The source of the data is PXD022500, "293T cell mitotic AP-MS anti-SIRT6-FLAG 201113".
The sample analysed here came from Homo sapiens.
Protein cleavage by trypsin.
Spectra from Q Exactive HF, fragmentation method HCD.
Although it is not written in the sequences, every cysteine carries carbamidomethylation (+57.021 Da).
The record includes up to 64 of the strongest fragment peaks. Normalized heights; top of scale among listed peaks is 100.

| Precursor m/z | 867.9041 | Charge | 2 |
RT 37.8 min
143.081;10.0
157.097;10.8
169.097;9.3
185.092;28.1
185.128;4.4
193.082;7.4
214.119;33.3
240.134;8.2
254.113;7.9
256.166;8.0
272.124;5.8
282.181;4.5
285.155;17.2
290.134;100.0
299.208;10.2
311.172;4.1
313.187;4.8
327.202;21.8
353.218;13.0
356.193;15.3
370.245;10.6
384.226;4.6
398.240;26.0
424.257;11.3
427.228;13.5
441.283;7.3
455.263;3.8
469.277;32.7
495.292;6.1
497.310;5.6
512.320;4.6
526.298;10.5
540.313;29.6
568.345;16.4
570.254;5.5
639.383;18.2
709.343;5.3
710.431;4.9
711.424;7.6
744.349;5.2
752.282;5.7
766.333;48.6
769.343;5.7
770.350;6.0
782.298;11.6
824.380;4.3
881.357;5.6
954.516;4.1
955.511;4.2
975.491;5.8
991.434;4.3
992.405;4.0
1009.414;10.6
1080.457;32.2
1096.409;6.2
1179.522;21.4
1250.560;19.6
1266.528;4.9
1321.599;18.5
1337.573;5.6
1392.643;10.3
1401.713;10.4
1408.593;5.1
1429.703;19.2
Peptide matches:
  AAALAAAVAQDPAASGAPSS + a calcium ion in place of two protons (+37.947 Da) (site open) - 0.90
Protein: Large ribosomal subunit protein mL64 (GADD45GIP1, Q8TAE8)
Species: Homo sapiens
Measured neutral mass: 1733.794 Da
Peak assignments:
y2: 193.082
y3: 290.134
y9: 744.349
y14: 1266.528
y15: 1337.573
y16: 1408.593
b2: 143.081
b3: 214.119
b4: 327.202
b5: 398.240
b6: 469.277
b7: 540.313
b8: 639.383
y3-H2O: 272.124
a4: 299.208
a5: 370.245
a6: 441.283
a7: 512.320
int(PAA): 240.134
int(AAL): 256.166
int(AAAV): 313.187